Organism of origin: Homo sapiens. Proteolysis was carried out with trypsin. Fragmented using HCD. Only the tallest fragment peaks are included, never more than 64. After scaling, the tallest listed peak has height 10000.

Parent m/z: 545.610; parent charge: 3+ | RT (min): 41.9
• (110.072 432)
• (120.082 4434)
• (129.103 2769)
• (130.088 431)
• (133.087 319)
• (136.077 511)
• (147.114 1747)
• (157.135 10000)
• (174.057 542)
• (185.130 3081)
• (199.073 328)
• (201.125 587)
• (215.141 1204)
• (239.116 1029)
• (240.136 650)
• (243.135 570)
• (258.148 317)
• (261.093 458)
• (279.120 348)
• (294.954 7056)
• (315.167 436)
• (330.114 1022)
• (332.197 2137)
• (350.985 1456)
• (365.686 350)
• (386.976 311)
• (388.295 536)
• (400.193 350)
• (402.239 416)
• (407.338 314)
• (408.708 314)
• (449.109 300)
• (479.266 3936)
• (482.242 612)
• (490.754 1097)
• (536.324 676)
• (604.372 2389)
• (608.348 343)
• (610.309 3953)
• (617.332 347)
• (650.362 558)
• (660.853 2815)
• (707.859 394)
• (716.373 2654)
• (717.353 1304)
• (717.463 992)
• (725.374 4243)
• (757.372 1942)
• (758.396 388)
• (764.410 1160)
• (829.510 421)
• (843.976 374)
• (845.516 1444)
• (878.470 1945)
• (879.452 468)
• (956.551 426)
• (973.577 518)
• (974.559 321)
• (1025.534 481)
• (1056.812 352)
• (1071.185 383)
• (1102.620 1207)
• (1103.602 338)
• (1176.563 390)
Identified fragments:
y1 +K 147.114
y3 +LK 388.295
y5 +SE 604.372
y6 +L 717.463
y7 +Q 845.516
y8 +Q 973.577
y9 +E 1102.620
y10 2+ +M 617.332
y11 2+ +S 660.853
y12 2+ +E 725.374
b2 +AI 185.130
y1-H2O 129.103
y1-NH3 130.088
y8-NH3 956.551
y12-H2O 2+ 716.373
a2 157.135
First choice: AIESMEQQLSELKK isolated at M+1 (90%)
Chemical formula: C69H120N18O25S
Intensity explained: 43%
Bonds covered: 10 of 13
Protein match: Nucleoprotein TPR (TPR, P12270)
Protein positions: 1025-1038
Organism: Homo sapiens
Neutral mass: 1633.808 Da (M+1 peak)
Probable second peptide in the scan: AITHLNNNFMFGQK, 3+, precursor 545.61. Ions: y3 332.197, y4 479.266, b5 536.324, y5 610.309, y6 757.372, b7 764.410